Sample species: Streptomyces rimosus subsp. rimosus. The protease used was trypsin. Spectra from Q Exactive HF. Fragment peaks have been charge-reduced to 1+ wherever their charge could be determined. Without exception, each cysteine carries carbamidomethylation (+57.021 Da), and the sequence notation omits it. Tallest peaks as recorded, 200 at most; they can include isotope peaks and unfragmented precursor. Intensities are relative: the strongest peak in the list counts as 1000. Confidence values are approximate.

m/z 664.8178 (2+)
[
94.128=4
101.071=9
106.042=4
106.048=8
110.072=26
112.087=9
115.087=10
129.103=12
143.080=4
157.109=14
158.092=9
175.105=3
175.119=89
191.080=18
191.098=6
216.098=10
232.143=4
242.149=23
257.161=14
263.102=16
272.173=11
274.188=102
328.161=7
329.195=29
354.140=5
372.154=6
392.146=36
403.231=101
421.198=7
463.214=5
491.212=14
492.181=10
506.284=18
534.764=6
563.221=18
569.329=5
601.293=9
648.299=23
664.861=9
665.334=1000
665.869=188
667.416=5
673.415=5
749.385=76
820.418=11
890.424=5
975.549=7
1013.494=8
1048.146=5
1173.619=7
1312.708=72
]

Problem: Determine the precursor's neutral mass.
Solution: In daltons, 1327.621, from (m/z − 1.00728) × 2.

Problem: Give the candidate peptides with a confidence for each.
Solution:
  QDQHAPWHPGR, probability 0.99

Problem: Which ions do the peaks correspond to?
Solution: 101.071 is a1+, 110.072 is immonium H, 112.087 is immonium R-NH3, 157.109 is y1-H2O+, 158.092 is y1-NH3+, 175.119 is y1+, 216.098 is a2+, 232.143 is y2+, 329.195 is y3+, 354.140 is b3-H2O+, 372.154 is b3+, 421.198 is int(PWH), 492.181 is b4-NH3+, 534.764 is y9-NH3++, 563.221 is b5-NH3+, 749.385 is y6+, 820.418 is y7+